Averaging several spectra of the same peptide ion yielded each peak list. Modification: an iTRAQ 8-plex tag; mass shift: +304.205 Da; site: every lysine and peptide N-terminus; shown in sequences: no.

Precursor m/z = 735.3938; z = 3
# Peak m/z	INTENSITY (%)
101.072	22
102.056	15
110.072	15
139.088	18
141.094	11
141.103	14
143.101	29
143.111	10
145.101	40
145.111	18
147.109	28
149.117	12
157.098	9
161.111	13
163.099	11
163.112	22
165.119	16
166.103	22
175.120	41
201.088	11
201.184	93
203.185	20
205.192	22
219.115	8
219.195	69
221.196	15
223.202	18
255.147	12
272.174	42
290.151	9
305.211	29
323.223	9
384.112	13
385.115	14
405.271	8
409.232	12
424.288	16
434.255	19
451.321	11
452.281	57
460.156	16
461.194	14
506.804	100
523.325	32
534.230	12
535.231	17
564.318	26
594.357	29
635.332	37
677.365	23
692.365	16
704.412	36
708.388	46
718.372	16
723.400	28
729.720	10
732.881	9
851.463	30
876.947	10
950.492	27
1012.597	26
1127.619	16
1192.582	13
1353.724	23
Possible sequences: {"FAAEQPEN(+0.98)GKNHPR": 0.99}
Modifications: deamidation on N8 | Elemental formula: C82[13C]14H150N28[15N]2O29 | Bond coverage: 10 of 13 | Protein: Respiratory nitrate reductase 1 alpha chain (narG, P09152) | Location: 695-708 | Order not shown by the fragments: P6-E7, G9-N11
Explained peaks: y1 = 175.12, y2 = 272.17, y3 = 409.23, y6 = 1012.60, y6^2 = 506.80, y7 = 1127.62, y7^2 = 564.32, y9 = 1353.72, y9^2 = 677.37, y13^2 = 876.95, b1 = 452.28, b2 = 523.33, b3 = 594.36, b4 = 723.40, b5 = 851.46, b8 = 1192.58, y2-NH3 = 255.15, y10-NH3^2 = 732.88, a1 = 424.29, precursor-NH3^3 = 729.72, imm. Q = 101.07, imm. E = 102.06, imm. H = 110.07, intact tag = 305.21

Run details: The origin of the sample is Escherichia coli. MS/MS fragmentation: HCD.